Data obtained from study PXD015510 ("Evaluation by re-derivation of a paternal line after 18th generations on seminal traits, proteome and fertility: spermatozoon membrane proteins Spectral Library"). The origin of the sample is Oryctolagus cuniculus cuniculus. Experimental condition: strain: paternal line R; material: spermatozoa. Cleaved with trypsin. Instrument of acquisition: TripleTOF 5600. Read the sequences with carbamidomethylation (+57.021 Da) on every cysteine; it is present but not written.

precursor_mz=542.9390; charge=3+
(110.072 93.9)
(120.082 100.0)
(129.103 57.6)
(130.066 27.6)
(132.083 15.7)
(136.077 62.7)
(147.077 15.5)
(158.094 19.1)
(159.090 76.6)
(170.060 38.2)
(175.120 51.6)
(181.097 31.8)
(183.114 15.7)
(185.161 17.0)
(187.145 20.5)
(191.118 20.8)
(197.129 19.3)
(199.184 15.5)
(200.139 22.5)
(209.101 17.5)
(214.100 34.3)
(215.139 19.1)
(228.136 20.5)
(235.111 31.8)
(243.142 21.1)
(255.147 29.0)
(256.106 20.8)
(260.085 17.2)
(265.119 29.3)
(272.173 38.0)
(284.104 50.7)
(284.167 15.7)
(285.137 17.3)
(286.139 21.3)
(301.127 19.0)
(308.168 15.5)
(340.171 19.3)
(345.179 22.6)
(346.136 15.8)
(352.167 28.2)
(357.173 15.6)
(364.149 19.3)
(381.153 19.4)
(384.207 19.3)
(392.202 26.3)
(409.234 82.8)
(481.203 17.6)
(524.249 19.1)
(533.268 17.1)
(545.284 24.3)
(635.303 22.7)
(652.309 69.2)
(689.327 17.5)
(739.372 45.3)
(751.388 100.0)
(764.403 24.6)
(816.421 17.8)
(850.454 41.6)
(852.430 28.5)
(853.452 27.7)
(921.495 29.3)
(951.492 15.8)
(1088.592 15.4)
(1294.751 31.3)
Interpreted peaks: 175.120 (y1 +R) | 272.173 (y2 +P) | 409.234 (y3 +H) | 524.249 (y4 +D) | 652.309 (y5 +Q) | 751.388 (y6 +V) | 850.454 (y7 +V) | 921.495 (y8 +A) | 301.127 (b2 +WN) | 158.094 (y1-NH3) | 255.147 (y2-NH3) | 392.202 (y3-NH3) | 284.104 (b2-NH3) | 200.139 (internal NL-CO) | 228.136 (internal NL) | 364.149 (internal EYA) | 381.153 (internal QDH) | 110.072 (immonium H) | 136.077 (immonium Y) | 159.090 (immonium W)
Assignment: WNLEYAVVQDHPR - confident, 99%
Modified residues: none
Calculated monoisotopic mass: 1625.7950 Da
Intensity explained: 45%
Cleavages seen: 9 of 12
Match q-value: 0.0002
From protein: Uncharacterized protein (G1TQI8)
Residues: 227-239
Observed mass: 1625.795 Da
Residues whose order the peaks leave open: W1-N2, L3-Y5